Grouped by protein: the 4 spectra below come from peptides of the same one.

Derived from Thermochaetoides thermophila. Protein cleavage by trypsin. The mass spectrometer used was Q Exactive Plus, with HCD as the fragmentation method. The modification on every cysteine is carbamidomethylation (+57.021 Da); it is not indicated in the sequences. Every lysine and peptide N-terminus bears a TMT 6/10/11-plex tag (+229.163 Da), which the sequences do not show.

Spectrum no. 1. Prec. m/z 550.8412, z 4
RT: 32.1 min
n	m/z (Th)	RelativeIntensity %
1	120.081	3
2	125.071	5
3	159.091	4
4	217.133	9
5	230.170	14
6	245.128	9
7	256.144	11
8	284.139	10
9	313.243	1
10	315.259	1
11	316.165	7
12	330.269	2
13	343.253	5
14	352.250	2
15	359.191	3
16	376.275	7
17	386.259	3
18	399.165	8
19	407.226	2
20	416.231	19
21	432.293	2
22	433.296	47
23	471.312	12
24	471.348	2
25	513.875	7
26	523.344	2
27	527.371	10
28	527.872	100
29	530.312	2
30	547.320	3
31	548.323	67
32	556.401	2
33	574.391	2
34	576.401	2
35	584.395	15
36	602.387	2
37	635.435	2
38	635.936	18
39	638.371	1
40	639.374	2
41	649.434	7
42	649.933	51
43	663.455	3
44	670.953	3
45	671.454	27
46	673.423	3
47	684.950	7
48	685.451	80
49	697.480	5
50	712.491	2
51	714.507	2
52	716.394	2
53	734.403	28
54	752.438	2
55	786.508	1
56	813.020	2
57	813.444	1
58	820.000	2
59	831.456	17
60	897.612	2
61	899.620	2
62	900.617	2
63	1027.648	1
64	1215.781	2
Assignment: LQILKPFAPWDGK [confident, 99%]
Assigned peaks: F immonium at 120.081, W immonium at 159.091, int PF-CO at 217.133, intact tag at 230.170, int PF at 245.128, int PW-CO at 256.144, int PW at 284.139, a1 at 315.259, int PFA at 316.165, b1 at 343.253, y4-NH3++ at 359.191, y1 at 376.275, int PWD at 399.165, y5-H2O++ at 407.226, y5++ at 416.231, y2 at 433.296, b2 at 471.312, int LK at 471.348, b5++ at 527.872, y3-H2O at 530.312, y3 at 548.323, a3 at 556.401, b6++ at 576.401, b3 at 584.395, int KPF at 602.387, b7++ at 649.933, int KPFA at 673.423, b8++ at 685.451, b4 at 697.480, int QILK at 712.491, y4-H2O at 716.394, y4 at 734.403, y9++ at 752.438, y5-H2O at 813.444, y5 at 831.456

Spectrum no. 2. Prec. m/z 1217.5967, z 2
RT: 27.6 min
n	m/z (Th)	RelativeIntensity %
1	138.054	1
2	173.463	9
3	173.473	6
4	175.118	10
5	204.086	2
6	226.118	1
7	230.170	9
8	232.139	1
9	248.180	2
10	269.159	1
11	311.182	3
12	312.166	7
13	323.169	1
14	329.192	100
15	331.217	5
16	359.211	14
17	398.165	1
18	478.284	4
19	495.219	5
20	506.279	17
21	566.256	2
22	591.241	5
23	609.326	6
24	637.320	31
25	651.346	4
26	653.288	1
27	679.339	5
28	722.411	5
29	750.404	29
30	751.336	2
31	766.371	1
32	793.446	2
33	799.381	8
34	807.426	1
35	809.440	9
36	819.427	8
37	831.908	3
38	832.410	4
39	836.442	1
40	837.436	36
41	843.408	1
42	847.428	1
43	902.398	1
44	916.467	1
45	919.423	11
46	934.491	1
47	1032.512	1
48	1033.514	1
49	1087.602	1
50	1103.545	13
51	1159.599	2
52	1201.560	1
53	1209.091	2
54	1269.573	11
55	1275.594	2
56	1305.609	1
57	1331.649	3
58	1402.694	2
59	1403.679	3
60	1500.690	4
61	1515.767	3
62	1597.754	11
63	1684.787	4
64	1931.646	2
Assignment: EFMLSPPQGDALPAGSYDPGR [confident, 99%]
Assigned peaks: y1 at 175.118, int PQ at 226.118, intact tag at 230.170, y2 at 232.139, y3-H2O at 311.182, y3-NH3 at 312.166, int PPQ at 323.169, y3 at 329.192, a1 at 331.217, b1 at 359.211, int PQGD at 398.165, a2 at 478.284, int PPQGD at 495.219, b2 at 506.279, int PPQGDA at 566.256, int PAGSYD at 591.241, a3 at 609.326, b3 at 637.320, a4 at 722.411, b4 at 750.404, y7 at 751.336, y16++ at 799.381, a5 at 809.440, b5-H2O at 819.427, b5 at 837.436, y9-NH3 at 902.398, y9 at 919.423, b6 at 934.491, y10 at 1032.512, y10 iso1 at 1033.514, y11 at 1103.545, b8 at 1159.599, precursor-NH3++ at 1209.091, y13 at 1275.594, b10 at 1331.649, b11 at 1402.694, y15 at 1500.690, b12 at 1515.767, y16 at 1597.754, y17 at 1684.787

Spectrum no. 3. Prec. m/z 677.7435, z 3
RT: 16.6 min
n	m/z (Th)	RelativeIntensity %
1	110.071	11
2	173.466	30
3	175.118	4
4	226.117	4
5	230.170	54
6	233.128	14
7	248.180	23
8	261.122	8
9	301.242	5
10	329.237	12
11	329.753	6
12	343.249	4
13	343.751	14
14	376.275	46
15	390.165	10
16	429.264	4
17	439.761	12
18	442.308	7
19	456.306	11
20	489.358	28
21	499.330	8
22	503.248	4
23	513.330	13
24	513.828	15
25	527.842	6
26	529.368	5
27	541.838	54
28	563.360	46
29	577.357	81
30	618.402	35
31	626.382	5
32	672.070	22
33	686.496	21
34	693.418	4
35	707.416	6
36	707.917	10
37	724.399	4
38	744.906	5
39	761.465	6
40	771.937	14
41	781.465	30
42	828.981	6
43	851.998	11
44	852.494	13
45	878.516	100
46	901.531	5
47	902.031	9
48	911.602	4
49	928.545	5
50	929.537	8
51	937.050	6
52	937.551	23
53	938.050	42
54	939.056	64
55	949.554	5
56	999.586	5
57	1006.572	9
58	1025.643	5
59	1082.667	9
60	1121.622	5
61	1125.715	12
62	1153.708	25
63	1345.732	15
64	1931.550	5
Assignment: VKPQNGAPYEIK [confident, 99%]
Assigned peaks: int PQ at 226.117, intact tag at 230.170, int PY-CO at 233.128, int PY at 261.122, a1 at 301.242, b1 at 329.237, b2++ at 343.751, y1 at 376.275, int PYE at 390.165, y5++ at 439.761, b4++ at 456.306, y2 at 489.358, int PYEI at 503.248, b5++ at 513.330, b5++ iso1 at 513.828, b6++ at 541.838, b7++ at 577.357, y3 at 618.402, precursor-NH3+++ at 672.070, b2 at 686.496, b9++ at 707.416, b9++ iso1 at 707.917, b10++ at 771.937, y4 at 781.465, y11++ at 851.998, y11++ iso1 at 852.494, y5 at 878.516, b4 at 911.602, y6 at 949.554, y7 at 1006.572, b5 at 1025.643, b6 at 1082.667, a7 at 1125.715, b7 at 1153.708, y10 at 1345.732

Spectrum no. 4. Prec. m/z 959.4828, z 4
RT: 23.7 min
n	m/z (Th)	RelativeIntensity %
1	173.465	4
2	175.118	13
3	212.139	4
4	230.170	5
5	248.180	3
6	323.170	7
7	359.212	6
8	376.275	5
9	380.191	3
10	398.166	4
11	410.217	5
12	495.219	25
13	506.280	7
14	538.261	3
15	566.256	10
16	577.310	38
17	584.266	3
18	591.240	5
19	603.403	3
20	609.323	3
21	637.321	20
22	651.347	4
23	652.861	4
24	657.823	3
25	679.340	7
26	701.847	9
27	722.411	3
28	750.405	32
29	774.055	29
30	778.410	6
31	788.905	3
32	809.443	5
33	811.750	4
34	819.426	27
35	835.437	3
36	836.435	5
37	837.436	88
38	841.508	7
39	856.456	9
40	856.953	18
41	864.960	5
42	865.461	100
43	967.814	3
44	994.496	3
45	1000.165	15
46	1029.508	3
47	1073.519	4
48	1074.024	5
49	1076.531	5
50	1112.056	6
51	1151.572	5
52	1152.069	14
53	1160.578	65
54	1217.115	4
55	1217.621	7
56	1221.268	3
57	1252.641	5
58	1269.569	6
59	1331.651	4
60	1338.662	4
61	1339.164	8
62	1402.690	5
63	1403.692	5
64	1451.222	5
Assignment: EFMLSPPQGDALPAGSYDPGRDTYQAPPKDR [confident, 99%]
Assigned peaks: y1 at 175.118, intact tag at 230.170, int PPQ at 323.170, b1 at 359.212, int PPQG at 380.191, int PQGD at 398.166, int PPQGD at 495.219, b2 at 506.280, int PPQGDA at 566.256, y13+++ at 577.310, int PAGSYD at 591.240, a3 at 609.323, b3 at 637.321, y9++ at 652.861, a4 at 722.411, b4 at 750.405, y19+++ at 774.055, a5 at 809.443, y20+++ at 811.750, b5-H2O at 819.426, b5 at 837.436, y5 at 841.508, y13-H2O++ at 856.456, y13-NH3++ at 856.953, y13++ at 865.461, y25+++ at 967.814, y26+++ at 1000.165, y17++ at 1076.531, y18++ at 1112.056, y19-H2O++ at 1151.572, y19-NH3++ at 1152.069, y19++ at 1160.578, y20++ at 1217.115, y20++ iso1 at 1217.621, y21++ at 1252.641, b10 at 1331.651, y23++ at 1338.662, y23++ iso1 at 1339.164, b11 at 1402.690, b11 iso1 at 1403.692, y25++ at 1451.222

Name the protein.
Aconitate hydratase, mitochondrial (CTHT_0048840, G0SB45, Chaetomium thermophilum).

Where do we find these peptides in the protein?
EFMLSPPQGDALPAGSYDPGR (505-525), EFMLSPPQGDALPAGSYDPGRDTYQAPPKDR (505-535), LQILKPFAPWDGK (549-561), VKPQNGAPYEIK (725-736).

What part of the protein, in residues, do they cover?
56 of its 764 residues (7%).